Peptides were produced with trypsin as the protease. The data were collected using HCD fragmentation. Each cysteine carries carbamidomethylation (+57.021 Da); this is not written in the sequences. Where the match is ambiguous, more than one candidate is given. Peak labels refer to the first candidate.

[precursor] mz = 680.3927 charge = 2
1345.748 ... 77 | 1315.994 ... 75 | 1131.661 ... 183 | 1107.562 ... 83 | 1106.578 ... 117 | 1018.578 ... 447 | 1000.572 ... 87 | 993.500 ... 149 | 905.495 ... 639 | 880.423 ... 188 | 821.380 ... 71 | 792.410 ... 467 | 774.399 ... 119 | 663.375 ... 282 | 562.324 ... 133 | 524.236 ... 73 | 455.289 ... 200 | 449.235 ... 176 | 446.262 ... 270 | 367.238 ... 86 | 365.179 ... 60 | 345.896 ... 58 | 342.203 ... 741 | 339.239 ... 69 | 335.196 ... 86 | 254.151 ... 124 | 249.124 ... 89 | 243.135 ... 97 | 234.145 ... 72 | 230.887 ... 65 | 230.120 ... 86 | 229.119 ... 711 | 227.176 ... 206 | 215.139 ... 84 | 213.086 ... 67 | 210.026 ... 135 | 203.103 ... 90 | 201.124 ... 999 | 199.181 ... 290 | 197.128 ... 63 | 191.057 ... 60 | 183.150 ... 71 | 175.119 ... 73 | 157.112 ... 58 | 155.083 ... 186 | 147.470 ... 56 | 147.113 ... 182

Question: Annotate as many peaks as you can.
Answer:
147.113  y1
197.128  internal-TL-H2O
199.181  internal-II-CO
201.124  a2
215.139  internal-TL
227.176  internal-II
229.119  b2
234.145  y2
243.135  internal-LE
335.196  y3
342.203  b3
449.235  y4
455.289  b4
562.324  y5
663.375  y6
774.399  y7-H2O
792.410  y7
905.495  y8
1000.572  y9-H2O
1018.578  y9
1131.661  y10

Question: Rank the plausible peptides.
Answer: DIILLETLNTSK, probability 0.99